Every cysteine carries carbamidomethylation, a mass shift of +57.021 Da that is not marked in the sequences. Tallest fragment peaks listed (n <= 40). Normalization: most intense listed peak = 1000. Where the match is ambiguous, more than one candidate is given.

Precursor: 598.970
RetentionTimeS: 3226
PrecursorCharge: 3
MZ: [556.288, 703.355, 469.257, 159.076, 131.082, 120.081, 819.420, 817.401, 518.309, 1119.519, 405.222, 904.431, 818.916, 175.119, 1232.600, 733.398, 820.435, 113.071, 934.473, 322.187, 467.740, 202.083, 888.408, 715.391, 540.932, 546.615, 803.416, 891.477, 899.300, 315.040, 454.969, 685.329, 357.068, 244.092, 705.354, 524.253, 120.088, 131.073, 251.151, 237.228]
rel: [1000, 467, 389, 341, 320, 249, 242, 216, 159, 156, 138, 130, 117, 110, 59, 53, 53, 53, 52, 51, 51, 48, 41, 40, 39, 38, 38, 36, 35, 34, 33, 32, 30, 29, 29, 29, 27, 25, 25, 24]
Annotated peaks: y4 at 556.288, y5 at 703.355, y3 at 469.257, b2 at 159.076, a2 at 131.082, imm(F) at 120.081, y6 at 817.401, int(PGLHL) at 518.309, y10 at 1119.519, int(PGLH) at 405.222, y7 at 904.431, y15²⁺ at 818.916, y1 at 175.119, y11 at 1232.600, b8 at 733.398, b9 at 820.435, y2 at 322.187, int(SN) at 202.083, b8-H2O at 715.391, b10 at 891.477, y12²⁺ at 685.329, int(LH) at 251.151
Best candidate: ASPGLHLGSASNFSFFR
Estimated confidence: 0.99
PTMs: none; Calculated mass: 1793.8849 Da; Share of listed intensity explained: 83%; Bonds covered: 13 of 16; Source protein: Solute carrier family 12 member 8 (SLC12A8, A0AV02); Location: 634-650; Organism: Homo sapiens; Residues whose order the peaks leave open: A1-S2, P3-L5

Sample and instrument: The sample comes from Homo sapiens. The protein sample was treated with trypsin for digestion. Dissociation method: HCD.